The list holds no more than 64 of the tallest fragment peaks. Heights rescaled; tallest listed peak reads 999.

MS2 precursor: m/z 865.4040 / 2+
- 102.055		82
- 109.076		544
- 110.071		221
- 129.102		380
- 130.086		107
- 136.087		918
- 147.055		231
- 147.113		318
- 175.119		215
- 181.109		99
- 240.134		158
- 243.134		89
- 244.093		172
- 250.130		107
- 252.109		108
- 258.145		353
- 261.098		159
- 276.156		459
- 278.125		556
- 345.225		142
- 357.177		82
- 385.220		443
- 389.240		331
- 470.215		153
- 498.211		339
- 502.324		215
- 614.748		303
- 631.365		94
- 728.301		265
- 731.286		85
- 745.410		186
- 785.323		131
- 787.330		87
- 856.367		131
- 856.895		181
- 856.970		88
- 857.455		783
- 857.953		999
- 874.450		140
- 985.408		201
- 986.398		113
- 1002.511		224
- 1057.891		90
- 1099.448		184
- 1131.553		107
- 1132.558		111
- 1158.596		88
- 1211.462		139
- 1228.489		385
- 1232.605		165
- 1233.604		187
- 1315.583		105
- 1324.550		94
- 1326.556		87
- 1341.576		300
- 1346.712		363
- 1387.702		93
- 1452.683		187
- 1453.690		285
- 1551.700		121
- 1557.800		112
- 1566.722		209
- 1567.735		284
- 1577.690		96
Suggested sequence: [+26.0157]-HNGYTEGAENELIEK
Confidence: 0.50
Assignments: 102.055 -> imm E | 110.071 -> imm H | 129.102 -> y1-18 | 130.086 -> y1-17 | 136.087 -> a1 | 147.113 -> y1 | 243.134 -> int EL | 244.093 -> int EN | 250.130 -> a2 | 258.145 -> y2-18 | 261.098 -> b2-17 | 276.156 -> y2 | 278.125 -> b2 | 357.177 -> int NEL | 389.240 -> y3 | 470.215 -> a4 | 498.211 -> b4 | 502.324 -> y4 | 614.748 -> b11(2+) | 631.365 -> y5 | 728.301 -> b6 | 745.410 -> y6 | 785.323 -> b7 | 856.367 -> b8 | 856.895 -> prec-17(2+) | 874.450 -> y7 | 985.408 -> b9 | 1002.511 -> y9 | 1099.448 -> b10 | 1131.553 -> y10 | 1132.558 -> y10 13C | 1211.462 -> b11-17 | 1228.489 -> b11 | 1232.605 -> y11 | 1233.604 -> y11 13C | 1324.550 -> b12-17 | 1341.576 -> b12 | 1452.683 -> y13 | 1453.690 -> y13 13C | 1566.722 -> y14 | 1567.735 -> y14 13C

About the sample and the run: Species of origin: Prevotella intermedia ATCC 25611 = DSM 20706. Proteolysis was carried out with trypsin. MS used: Orbitrap Fusion Lumos.